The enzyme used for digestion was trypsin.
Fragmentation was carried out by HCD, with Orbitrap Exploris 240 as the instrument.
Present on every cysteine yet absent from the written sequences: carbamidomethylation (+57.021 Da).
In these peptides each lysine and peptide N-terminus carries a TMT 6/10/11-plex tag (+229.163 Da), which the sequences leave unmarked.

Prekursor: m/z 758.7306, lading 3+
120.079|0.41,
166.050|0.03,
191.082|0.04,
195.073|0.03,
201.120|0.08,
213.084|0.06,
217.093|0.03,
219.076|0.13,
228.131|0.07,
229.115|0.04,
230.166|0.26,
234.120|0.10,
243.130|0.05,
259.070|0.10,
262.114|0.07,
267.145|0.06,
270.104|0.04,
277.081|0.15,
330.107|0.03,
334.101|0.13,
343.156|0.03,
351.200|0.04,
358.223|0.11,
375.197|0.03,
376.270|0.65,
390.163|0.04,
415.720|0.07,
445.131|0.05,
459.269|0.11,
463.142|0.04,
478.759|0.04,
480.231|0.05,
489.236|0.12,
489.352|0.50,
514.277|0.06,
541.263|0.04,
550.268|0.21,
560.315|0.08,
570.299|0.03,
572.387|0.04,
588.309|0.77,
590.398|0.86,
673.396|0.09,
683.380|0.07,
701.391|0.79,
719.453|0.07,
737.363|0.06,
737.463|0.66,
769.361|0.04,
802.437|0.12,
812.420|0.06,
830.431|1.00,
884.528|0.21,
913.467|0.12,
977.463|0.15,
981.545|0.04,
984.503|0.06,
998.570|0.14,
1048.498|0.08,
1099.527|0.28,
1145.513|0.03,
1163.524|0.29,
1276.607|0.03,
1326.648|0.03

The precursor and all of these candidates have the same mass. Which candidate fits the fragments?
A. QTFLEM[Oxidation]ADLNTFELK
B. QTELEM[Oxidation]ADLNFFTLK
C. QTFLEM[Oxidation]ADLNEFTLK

B
Matched b and y ions stand at 4 for A, 15 for B and 6 for C.

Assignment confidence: confident, 99%
Peaks accounted for:
120.079  imm(F)
191.082  int(M[Oxidation]A-CO)
201.120  int(DL-CO)
219.076  int(M[Oxidation]A)
228.131  int(LN)
229.115  int(DL)
230.166  cleaved tag
234.120  int(NF-CO)
243.130  int(EL)
259.070  int(EM[Oxidation]-H2O)
262.114  int(NF)
277.081  int(EM[Oxidation])
334.101  int(M[Oxidation]AD)
343.156  int(DLN)
358.223  b1
375.197  int(LNF)
376.270  y1
390.163  int(LEM[Oxidation])
459.269  b2
463.142  int(EM[Oxidation]AD)
489.352  y2
560.315  a3
570.299  b3-H2O
572.387  y3-H2O
588.309  b3
590.398  y3
673.396  a4
683.380  b4-H2O
701.391  b4
719.453  y4-H2O
737.463  y4
802.437  a5
812.420  b5-H2O
830.431  b5
884.528  y5
913.467  b6-CH4SO
977.463  b6
981.545  y6-NH3
984.503  b7-CH4SO
998.570  y6
1048.498  b7
1099.527  b8-CH4SO
1145.513  b8-H2O
1163.524  b8
1276.607  b9
1326.648  b10-CH4SO